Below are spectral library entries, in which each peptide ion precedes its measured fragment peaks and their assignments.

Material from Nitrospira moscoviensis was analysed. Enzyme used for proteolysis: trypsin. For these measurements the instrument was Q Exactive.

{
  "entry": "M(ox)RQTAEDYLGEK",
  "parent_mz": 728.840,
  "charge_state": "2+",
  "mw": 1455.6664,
  "mass_to_charge": [102.056,106.727,110.072,117.465,120.081,129.103,130.087,136.076,137.652,147.113,150.110,176.057,191.234,209.032,247.056,249.100,258.145,267.108,267.306,276.155,301.022,333.178,446.262,470.327,609.324,696.841,733.327,773.480,784.358,848.355,947.407,1032.492,1060.505,1061.489,1079.914,1117.516,1181.534,1247.554],
  "ab": [0.18,0.16,0.17,0.13,0.19,1.00,0.72,0.83,0.11,0.97,0.12,0.11,0.12,0.20,0.12,0.18,0.37,0.14,0.13,0.30,0.16,0.92,0.22,0.22,0.24,0.99,0.15,0.14,0.69,0.34,0.22,0.18,0.24,0.17,0.14,0.28,0.19,0.19],
  "label": ["E immonium","","","","","y1-H2O","y1-NH3","Y immonium","","y1","","","","","","","y2-H2O","","","y2","","y3","y4","","y5","precursor-CH4SO^2","b6","","b7-CH4SO","b7","","","b9-CH4SO","","","","b10",""]
}
Confidence: 99%

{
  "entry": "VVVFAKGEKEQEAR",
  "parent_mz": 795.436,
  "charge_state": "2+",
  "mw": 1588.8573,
  "mass_to_charge": [117.585,120.081,123.081,129.103,171.150,175.119,180.286,199.145,215.031,246.156,247.147,253.191,298.213,313.378,318.182,346.216,380.874,417.246,424.700,647.344,693.791,696.859,760.394,836.178,889.444,946.462,948.480,955.911,1056.598,1074.547,1145.595,1292.664,1339.107,1391.732],
  "ab": [0.10,0.09,0.09,0.42,0.52,0.08,0.09,1.00,0.08,0.24,0.12,0.14,0.51,0.09,0.11,0.09,0.08,0.14,0.09,0.10,0.09,0.09,0.13,0.10,0.12,0.60,0.14,0.09,0.09,0.41,0.34,0.25,0.10,0.12],
  "label": ["","F immonium","","","a2","y1","","b2","","y2","internal VF","","b3","","internal VFA","internal VVF","","","","","","","y6","","y7","y8","","","","y9","y10","y11","","y12"]
}
Confidence: 99%

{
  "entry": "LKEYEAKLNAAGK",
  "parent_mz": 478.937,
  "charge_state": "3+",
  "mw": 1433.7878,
  "mass_to_charge": [101.108,102.056,110.072,112.087,120.081,123.081,129.103,130.087,136.076,147.113,157.098,167.082,168.102,175.119,185.093,186.125,197.165,200.140,204.135,225.160,235.095,237.124,240.135,242.187,247.108,257.124,265.119,275.104,275.172,280.166,286.141,293.112,294.144,295.127,298.177,299.173,346.208,371.232,386.742,404.147,426.239,430.258,442.254,460.254,469.783,470.275,514.314,523.299,532.792,573.336,588.307,597.311,642.367,661.359,685.399,701.434,755.453,772.471,782.452,800.472,801.464,842.487,859.509,901.519],
  "ab": [0.02,0.05,0.04,0.04,0.03,0.02,1.00,0.06,0.09,0.06,0.04,0.04,0.02,0.18,0.08,0.04,0.02,0.03,0.12,0.02,0.06,0.04,0.03,0.04,0.06,0.02,0.14,0.04,0.06,0.03,0.02,0.06,0.03,0.04,0.02,0.02,0.04,0.03,0.04,0.02,0.02,0.03,0.02,0.06,0.05,0.08,0.03,0.02,0.02,0.08,0.03,0.03,0.04,0.03,0.02,0.04,0.03,0.06,0.04,0.04,0.02,0.06,0.02,0.03],
  "label": ["K immonium","E immonium","","","","","y1-H2O","y1-NH3","Y immonium","y1","","","","","","y2-H2O","","","y2","b2-NH3","","","","b2","","internal NAA","","","y3","","","","","","","internal LNA","y4","b3","y8^2","","","","y9-H2O^2","y5","","","","","y10^2","y6","y11-H2O^2","y11^2","","y12^2","","y7","y8-NH3","y8","","","","","","y9"]
}
Confidence: 99%

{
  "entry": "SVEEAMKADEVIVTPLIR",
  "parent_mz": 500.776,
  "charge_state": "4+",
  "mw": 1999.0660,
  "mass_to_charge": [139.075,141.102,147.112,153.091,155.070,155.081,157.085,158.092,159.092,159.102,159.113,167.106,173.080,173.129,175.119,177.113,183.149,185.117,185.165,187.108,199.109,201.123,211.145,213.112,241.081,249.674,253.144,259.093,271.153,271.179,272.149,281.068,288.203,289.104,290.793,293.136,307.116,307.149,401.288,444.212,449.239,470.335,481.313,498.225,498.340,516.231,543.281,555.363,599.388,647.286,654.432,674.319,698.457,757.310,811.529,836.160,874.404,904.380,961.431,1003.434,1090.471,1189.534,1520.637,1961.674],
  "ab": [0.12,0.07,0.13,0.08,0.08,0.09,0.08,0.06,0.08,0.06,0.91,0.07,0.06,0.10,0.48,0.11,0.24,0.12,0.08,0.27,0.06,0.18,0.15,0.21,0.12,0.35,0.60,0.08,0.14,0.09,0.05,0.11,0.14,0.10,0.06,0.34,0.65,0.07,0.21,0.08,0.06,0.08,0.10,0.08,1.00,0.10,0.11,0.21,0.43,0.09,0.06,0.08,0.35,0.08,0.06,0.08,0.06,0.08,0.09,0.07,0.18,0.16,0.06,0.06],
  "label": ["","","","","","","","y1-NH3","","","a2","","","internal VT-CO","y1","","internal PL-CO","","","b2","internal TP","internal VT","internal PL","","internal EE-H2O","y4^2","","internal EE","","y2-NH3","","","y2","","","","","","y3","internal KADE","","","y4-NH3","b5-H2O","y4","b5","","","y5","","","","y6","","","","","","b9","","b10","b11","",""]
}
Confidence: 99%